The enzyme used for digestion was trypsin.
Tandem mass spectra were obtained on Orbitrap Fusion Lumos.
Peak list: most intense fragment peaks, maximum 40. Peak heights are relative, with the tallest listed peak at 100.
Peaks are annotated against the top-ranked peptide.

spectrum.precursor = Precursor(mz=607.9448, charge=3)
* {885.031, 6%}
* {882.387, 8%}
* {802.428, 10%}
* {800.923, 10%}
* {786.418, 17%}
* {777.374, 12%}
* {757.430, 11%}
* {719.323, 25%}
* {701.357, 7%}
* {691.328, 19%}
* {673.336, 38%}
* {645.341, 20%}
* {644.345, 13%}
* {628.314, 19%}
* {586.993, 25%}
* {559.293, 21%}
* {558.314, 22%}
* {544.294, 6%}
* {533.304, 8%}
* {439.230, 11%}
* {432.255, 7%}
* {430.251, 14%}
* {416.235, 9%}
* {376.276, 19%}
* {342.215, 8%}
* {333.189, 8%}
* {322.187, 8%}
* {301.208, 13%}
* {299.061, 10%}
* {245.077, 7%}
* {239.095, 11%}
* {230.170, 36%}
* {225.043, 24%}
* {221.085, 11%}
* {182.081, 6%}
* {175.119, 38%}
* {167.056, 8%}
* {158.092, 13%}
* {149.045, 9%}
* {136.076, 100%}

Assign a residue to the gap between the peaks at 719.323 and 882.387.
Between the peaks lies a gap of 163.064, matching tyrosine (Y), for which the residue mass is 163.063.

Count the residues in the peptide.
Length: 13 residues.

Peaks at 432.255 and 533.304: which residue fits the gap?
The separation is 101.049, consistent with threonine (T) at residue mass 101.048.

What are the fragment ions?
175.119 [y1+ +R] | 333.189 [y3+ +AS] | 432.255 [y4+ +V] | 533.304 [y5+ +T] | 777.374 [y7+ +DE] | 301.208 [b1+ +(tmt)-A] | 430.251 [b2+ +E] | 559.293 [b3+ +E] | 719.323 [b4+ +C(cam)] | 882.387 [b5+ +Y] | 158.092 [y1-NH3+] | 691.328 [a4+] | 245.077 [internal DE] | 136.076 [immonium Y] | 230.170 [whole tag]

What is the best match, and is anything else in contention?
(tmt)-AEEC(cam)YYDETVASR
Chance of being right: 99%

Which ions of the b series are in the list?
b1, b2, b3, b4 and b5.

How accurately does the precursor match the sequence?
The theoretical value, m/z 607.9436, yields a relative error of +2.0 ppm.